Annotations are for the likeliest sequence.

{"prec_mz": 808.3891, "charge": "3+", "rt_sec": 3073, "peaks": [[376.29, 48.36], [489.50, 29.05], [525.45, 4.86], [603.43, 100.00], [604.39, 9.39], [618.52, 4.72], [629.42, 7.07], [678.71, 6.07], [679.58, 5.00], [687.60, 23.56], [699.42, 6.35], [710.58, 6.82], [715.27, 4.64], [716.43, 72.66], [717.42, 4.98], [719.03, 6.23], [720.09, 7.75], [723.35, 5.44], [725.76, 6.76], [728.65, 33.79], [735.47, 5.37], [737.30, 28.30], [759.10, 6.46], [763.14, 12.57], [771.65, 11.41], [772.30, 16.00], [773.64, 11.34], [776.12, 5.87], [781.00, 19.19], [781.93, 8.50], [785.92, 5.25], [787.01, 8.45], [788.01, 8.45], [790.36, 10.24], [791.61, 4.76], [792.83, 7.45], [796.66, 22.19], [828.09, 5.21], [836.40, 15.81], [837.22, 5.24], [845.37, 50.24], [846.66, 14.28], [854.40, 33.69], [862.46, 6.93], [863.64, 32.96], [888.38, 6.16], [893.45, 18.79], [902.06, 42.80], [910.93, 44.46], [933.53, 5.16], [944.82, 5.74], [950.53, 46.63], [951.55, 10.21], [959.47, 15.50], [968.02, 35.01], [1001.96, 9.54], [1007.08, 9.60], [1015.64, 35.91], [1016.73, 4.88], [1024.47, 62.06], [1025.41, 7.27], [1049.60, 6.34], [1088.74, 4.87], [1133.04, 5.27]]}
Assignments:
| m/z | ion |
|---|---|
| 603.43 | y3 |
| 716.43 | y4 |
| 1024.47 | b19++ |
| 845.37 | b7 |
| 376.29 | y1 |
| 950.53 | y6 |
| 910.93 | b17++ |
| 902.06 | b17-H2O++ |
| 1015.64 | b19-H2O++ |
| 968.02 | b18++ |
| 854.40 | b16++ |
| 863.64 | y5 or y14++ |
| 489.50 | y2 |
| 737.30 | b14++ |
| 687.60 | b13++ |
| 781.00 | b15++ or y13-H2O++ |
| 846.66 | y5-NH3 |
| 790.36 | y13++ |
| 951.55 | y6 iso1 |
| 604.39 | y3 iso1 |
| 1049.60 | y7 |
| 717.42 | y4 iso1 |
| 525.45 | y7++ |
| 618.52 | y9++ |
Likeliest peptide: C[Carbamidomethyl]EHDGVM[Oxidation]TGANGEVSFINIK[TMT6plex]
Probability correct: 98%
Next best: n/a
Molecular formula: C99[13C]4H164N27[15N]O35S2 | Error: -0.2 ppm | Backbone bonds with an ion: 8 of 19 | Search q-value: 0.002

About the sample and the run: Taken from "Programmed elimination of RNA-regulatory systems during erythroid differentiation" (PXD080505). The study's record names Homo sapiens and Mus musculus. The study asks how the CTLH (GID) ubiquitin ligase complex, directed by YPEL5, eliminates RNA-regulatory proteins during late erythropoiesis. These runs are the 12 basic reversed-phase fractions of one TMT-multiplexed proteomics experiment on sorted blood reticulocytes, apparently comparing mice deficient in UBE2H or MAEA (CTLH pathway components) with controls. Recorded for this sample: material: sorted blood reticulocytes; method: TMT multiplexed, SPS-MS3 with FAIMS; fraction: BPRP fraction 12. The protease used was trypsin. Fragmentation technique: CID. Fragments were measured at unit resolution, so match them within 0.5 m/z.